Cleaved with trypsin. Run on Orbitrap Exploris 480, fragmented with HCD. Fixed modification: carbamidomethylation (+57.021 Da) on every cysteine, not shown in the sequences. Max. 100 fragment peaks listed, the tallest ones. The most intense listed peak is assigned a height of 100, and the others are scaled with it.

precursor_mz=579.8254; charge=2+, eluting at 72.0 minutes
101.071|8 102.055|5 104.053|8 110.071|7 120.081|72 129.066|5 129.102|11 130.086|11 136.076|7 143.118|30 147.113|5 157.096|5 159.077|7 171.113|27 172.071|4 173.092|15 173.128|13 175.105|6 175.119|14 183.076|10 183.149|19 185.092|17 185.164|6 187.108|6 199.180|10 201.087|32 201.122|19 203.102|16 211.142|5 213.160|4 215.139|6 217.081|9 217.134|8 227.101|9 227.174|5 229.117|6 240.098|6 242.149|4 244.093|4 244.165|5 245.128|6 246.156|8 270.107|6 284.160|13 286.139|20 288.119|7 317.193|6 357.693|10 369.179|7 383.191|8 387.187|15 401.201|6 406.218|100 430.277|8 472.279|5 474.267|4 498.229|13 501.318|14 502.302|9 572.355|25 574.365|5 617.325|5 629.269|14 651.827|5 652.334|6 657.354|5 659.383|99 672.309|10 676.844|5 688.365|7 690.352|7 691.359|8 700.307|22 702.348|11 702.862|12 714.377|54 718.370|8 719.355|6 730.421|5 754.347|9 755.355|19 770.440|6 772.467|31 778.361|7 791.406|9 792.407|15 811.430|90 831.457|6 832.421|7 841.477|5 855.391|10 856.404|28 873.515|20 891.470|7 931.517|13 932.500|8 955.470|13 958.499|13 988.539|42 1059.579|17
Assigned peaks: 175.119 [y1 +R] | 246.156 [y2 +A] | 317.193 [y3 +A] | 430.277 [y4 +I] | 501.318 [y5 +A] | 572.355 [y6 +A] | 659.383 [y7 +S] | 772.467 [y8 +L] | 873.515 [y9 +T] | 988.539 [y10 +D] | 1059.579 [y11 +A] | 171.113 [b2 +VA] | 286.139 [b3 +D] | 387.187 [b4 +T] | 369.179 [b4-H2O] | 143.118 [a2] | 270.107 [internal ADT-H2O] | 288.119 [internal ADT] | 401.201 [internal ADTL]
Candidate sequences:
* VADTLSAAIAAR (0.99)
Modifications: none
Elemental formula: C49H87N15O17
Precursor mass error: -3.6 ppm
Share of listed intensity explained: 28%
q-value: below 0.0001
Further peaks fit a co-eluting peptide: EAFPPDEVVR (2+), giving 201.087 [b2] | 617.325 [y5] | 714.377 [y6] | 811.430 [y7] | 958.499 [y8]